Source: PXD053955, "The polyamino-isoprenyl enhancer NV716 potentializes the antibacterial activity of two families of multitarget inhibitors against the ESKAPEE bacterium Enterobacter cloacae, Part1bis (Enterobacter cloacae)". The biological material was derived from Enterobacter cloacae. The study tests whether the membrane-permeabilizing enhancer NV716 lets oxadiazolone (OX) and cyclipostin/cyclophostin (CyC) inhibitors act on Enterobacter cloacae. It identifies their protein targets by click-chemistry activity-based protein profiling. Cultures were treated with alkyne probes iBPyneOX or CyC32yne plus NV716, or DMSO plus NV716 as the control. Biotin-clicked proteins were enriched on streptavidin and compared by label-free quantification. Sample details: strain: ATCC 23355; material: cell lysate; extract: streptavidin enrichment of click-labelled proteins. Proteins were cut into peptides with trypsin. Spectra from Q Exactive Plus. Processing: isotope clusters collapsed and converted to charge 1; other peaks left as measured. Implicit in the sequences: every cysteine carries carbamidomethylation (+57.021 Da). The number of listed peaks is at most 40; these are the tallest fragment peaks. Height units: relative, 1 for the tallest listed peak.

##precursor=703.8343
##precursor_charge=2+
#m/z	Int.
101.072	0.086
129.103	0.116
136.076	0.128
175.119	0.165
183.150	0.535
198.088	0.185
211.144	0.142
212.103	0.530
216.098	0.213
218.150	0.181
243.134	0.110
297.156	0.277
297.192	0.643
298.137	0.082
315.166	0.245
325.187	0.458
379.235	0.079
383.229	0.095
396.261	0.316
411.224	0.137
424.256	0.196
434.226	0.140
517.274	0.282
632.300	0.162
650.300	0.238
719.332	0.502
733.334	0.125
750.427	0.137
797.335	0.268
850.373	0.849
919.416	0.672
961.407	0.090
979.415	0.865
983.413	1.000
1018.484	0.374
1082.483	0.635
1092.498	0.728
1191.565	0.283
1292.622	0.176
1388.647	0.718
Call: GGPIVWM[Oxidation]SETDAK
ID confidence: 99%
Modifications: oxidation on M7
Mass error: -0.5 ppm
Share of listed intensity explained: 48%
Labelled peaks:
- y2 +AK, 218.150
- y4 +TD, 434.226
- y6 +SE, 650.300
- y7 +M[Oxidation], 797.335
- y8 +W, 983.413
- y9 +V, 1082.483
- y11 +PI, 1292.622
- b3 +GGP, 212.103
- b4 +I, 325.187
- b5 +V, 424.256
- y1-H2O, 129.103
- y3-H2O, 315.166
- y7-CH4SO, 733.334
- y8-CH4SO, 919.416
- y9-CH4SO, 1018.484
- a4, 297.192
- a5, 396.261
Likely also present: QSVLEMSDVNER/2 at m/z 703.83, with y1 175.119, b2 216.098, y4 517.274, y5 632.300, y6 719.332, y7 850.373, y8 979.415, y9 1092.498, y10 1191.565